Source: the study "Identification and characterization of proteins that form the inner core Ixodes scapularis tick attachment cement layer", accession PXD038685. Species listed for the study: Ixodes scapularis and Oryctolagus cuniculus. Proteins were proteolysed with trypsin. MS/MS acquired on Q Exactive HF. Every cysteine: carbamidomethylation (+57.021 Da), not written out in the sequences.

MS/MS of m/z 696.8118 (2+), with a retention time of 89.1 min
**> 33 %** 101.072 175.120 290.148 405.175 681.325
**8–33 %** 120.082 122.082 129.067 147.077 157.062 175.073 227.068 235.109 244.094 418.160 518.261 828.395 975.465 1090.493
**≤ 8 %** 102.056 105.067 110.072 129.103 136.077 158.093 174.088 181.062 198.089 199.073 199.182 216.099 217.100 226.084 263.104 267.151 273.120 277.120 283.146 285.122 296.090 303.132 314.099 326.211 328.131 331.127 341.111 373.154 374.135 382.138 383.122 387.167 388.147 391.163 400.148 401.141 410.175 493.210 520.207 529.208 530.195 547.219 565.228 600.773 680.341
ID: SSQDFFYLN[+0.9840]DR
Conf.: almost certain, 99%
Not ruled out: none in contention
Molecular formula: C62H85N15O22
Theoretical neutral mass: 1391.5994 Da
Precursor mass error: +7.0 ppm
Backbone bonds with an ion: 9 of 10
Organism: Ixodes scapularis
Observed mass: 1391.609 Da
Annotation: immonium Q (101.072), immonium F (120.082), immonium Y (136.077), a2 (147.077), b2-H2O (157.062), y1-NH3 (158.093), b2 (175.073), y1 (175.120), internal-SQ-H2O (198.089), internal-SQ (216.099), internal-DF-CO (235.109), internal-QD (244.094), internal-DF (263.104), y2-NH3 (273.120), b3-H2O (285.122), y2 (290.148), b3 (303.132), internal-SQD (331.127), y3-H2O (387.167), y3-NH3 (388.147), internal-QDF (391.163), b4-H2O (400.148), y3 (405.175), internal-DFF (410.175), b4 (418.160), y4 (518.261), b5-H2O (547.219), b5 (565.228), y9-H2O^2+ (600.773), y5 (681.325), y6 (828.395), y7 (975.465), y8 (1090.493)